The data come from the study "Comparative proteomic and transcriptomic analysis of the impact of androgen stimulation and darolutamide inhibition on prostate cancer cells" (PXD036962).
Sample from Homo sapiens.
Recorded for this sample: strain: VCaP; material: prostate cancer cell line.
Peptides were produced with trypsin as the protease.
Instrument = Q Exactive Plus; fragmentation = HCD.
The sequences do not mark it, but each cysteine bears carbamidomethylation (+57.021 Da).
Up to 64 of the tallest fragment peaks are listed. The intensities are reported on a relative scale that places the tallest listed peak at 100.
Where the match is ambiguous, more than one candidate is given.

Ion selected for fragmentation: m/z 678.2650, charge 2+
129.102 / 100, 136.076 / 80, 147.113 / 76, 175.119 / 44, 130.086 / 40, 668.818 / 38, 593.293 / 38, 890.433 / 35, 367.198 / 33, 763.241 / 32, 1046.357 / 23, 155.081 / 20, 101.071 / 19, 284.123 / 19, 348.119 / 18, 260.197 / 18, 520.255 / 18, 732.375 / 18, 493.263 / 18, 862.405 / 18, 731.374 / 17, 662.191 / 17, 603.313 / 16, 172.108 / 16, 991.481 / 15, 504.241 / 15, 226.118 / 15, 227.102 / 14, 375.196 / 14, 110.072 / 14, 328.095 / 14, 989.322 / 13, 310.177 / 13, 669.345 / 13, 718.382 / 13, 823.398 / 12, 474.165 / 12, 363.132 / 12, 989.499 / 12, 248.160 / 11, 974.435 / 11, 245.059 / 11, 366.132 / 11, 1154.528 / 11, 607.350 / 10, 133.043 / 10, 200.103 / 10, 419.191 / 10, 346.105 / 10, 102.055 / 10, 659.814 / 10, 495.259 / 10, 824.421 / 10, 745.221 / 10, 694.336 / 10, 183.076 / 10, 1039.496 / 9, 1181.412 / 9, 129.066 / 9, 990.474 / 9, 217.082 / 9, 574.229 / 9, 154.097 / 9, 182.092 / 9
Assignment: M(+15.99)D(-18.01)CQETPEGYK (prob. 0.90)
Chemical formula: C55H82N14O22S2
Theoretical neutral mass: 1354.5170 Da
Precursor error: -1.1 ppm
Matched intensity: 44%
Source protein: Filamin-B (FLNB, O75369)
Residues: 2429-2439
Species: Homo sapiens
Neutral mass: 1354.515 Da
Order not shown by the fragments: M1-D2, C3-E5, P7-E8
Peaks accounted for: 129.102 -> y_1-H2O; 136.076 -> Y immonium; 147.113 -> y_1; 130.086 -> y_1-NH3; 593.293 -> y_5; 367.198 -> y_3; 763.241 -> b_6; 1046.357 -> b_9; 101.071 -> Q immonium; 284.123 -> int(PEG); 662.191 -> b_5; 310.177 -> y_2; 245.059 -> b_2; 133.043 -> C(cam) immonium; 102.055 -> E immonium; 745.221 -> b_6-H2O; 694.336 -> y_6